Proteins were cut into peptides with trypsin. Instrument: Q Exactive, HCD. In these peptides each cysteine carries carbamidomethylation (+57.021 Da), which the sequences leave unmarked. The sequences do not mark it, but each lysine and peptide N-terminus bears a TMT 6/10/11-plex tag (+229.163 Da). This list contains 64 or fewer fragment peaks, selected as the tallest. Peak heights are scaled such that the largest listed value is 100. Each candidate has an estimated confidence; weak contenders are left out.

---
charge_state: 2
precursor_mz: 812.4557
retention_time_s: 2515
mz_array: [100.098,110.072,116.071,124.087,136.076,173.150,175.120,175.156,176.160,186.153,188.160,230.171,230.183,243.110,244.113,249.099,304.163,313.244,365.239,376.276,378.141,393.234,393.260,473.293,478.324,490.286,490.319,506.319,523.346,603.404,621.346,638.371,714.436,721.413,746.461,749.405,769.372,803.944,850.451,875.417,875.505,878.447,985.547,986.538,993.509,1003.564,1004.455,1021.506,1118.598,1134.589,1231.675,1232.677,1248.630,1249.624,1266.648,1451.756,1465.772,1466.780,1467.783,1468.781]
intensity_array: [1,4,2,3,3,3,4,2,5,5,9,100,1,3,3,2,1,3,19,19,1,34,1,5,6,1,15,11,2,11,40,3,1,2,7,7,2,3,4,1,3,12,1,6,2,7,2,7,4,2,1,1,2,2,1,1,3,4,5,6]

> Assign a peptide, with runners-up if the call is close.
YIDQEE[+14.0157]LNK
Probability: 90%

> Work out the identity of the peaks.
136.076	Y immonium
230.171	whole tag
365.239	a1
376.276	y1
393.234	b1
473.293	y2-NH3
478.324	a2
490.319	y2
506.319	b2
603.404	y3
621.346	b3
721.413	a4
746.461	y4
749.405	b4
803.944	p-NH3++
850.451	a5
875.505	y5
878.447	b5
985.547	y6-H2O
986.538	y6-NH3
993.509	a6
1003.564	y6
1021.506	b6
1118.598	y7
1134.589	b7
1231.675	y8
1232.677	y8 M+1
1248.630	b8
1249.624	b8 M+1